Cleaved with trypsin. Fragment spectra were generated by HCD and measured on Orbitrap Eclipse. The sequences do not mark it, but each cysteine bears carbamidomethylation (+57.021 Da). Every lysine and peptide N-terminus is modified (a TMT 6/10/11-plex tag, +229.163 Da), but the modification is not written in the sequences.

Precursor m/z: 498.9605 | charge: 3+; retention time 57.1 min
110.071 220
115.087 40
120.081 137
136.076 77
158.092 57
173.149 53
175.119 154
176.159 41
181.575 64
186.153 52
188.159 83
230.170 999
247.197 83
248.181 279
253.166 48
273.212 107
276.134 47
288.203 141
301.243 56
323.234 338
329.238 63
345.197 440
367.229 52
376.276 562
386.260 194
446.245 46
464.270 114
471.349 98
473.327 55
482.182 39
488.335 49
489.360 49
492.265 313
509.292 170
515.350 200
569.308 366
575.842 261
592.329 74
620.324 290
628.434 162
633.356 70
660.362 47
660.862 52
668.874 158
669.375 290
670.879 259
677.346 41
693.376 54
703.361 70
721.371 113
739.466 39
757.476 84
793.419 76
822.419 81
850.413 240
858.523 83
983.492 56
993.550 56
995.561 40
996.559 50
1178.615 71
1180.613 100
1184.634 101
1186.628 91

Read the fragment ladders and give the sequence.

With m/z 498.9605 and charge 3+, the precursor has a neutral mass of 1493.860 Da.

b series, N-terminal end first, starting from the mass of a proton (1.007):
b1 345.197: +344.190 = D with the terminal +229.16
b2 492.265: +147.068 = F
b3 620.324: +128.059 = Q
b4 721.371: +101.047 = T
b5 850.413: +129.042 = E
Last b ion to MH+ minus water: 626.44 = an open gap

The steps fix DFQTE[gap 626.44], where a mass stands for residues that they leave open.

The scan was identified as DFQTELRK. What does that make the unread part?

626.44 = LRK(tmt) (calculated 626.443)
Calculated mass 1493.861 Da; observed 1493.860 Da.

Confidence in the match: 0.99
Peak assignments: y1 +K = 376.276, y3++ +LR = 323.234, y7++ = 575.842, b1 +D = 345.197, b2 +F = 492.265, b3 +Q = 620.324, b4 +T = 721.371, b5 +E = 850.413, y2-NH3 = 515.350, y3-NH3 = 628.434, y4-NH3 = 757.476, y5-NH3 = 858.523, b4-H2O = 703.361, a2 = 464.270, a3 = 592.329, a4 = 693.376, a5 = 822.419, imm F = 120.081, whole tag = 230.170